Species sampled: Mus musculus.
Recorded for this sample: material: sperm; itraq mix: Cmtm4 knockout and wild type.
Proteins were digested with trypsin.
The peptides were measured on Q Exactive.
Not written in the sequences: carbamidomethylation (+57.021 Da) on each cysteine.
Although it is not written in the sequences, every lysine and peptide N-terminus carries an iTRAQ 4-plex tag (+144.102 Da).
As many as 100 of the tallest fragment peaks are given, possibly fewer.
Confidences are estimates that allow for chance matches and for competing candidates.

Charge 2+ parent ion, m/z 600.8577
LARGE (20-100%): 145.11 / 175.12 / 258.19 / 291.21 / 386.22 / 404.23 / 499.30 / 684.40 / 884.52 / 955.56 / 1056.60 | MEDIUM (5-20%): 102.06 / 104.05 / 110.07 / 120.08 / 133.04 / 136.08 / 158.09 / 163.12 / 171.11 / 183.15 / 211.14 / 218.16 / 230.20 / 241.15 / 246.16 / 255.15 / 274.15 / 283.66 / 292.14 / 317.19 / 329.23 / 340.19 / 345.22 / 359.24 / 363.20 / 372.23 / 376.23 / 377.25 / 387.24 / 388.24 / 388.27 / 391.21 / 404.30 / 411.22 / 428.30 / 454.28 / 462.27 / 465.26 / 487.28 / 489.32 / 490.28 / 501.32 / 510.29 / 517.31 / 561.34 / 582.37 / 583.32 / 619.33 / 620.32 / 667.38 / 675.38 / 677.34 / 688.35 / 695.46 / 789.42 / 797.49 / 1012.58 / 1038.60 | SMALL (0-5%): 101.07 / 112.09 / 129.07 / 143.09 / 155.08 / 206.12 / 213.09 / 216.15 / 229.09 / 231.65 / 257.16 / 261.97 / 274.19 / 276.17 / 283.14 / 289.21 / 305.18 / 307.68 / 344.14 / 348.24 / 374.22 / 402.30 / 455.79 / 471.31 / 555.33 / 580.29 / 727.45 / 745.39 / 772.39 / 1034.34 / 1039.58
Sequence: TASIPLEAVR [near certain, 99%]
Mods: only the fixed ones
Elemental formula: C50[13C]3H93N14[15N]O16
Theoretical neutral mass: 1199.6996 Da
Precursor mass error: +1.1 ppm
Bond coverage: 8 of 9
Taxon: Mus musculus
Residues whose order the peaks leave open: P5-L6
Labelled peaks:
102.06 → immonium E
112.09 → immonium R-17
145.11 → cleaved tag
158.09 → y1-17
175.12 → y1
218.16 → a1
246.16 → b1
257.16 → y2-17
274.19 → y2
317.19 → b2
340.19 → int(PLE)
345.22 → y3
376.23 → a3
386.22 → b3-18
404.23 → b3
411.22 → int(PLEA)
489.32 → a4
499.30 → b4-18
510.29 → int(PLEAV)
517.31 → b4
667.38 → y6-17
684.40 → y6
727.45 → b6
797.49 → y7
884.52 → y8
955.56 → y9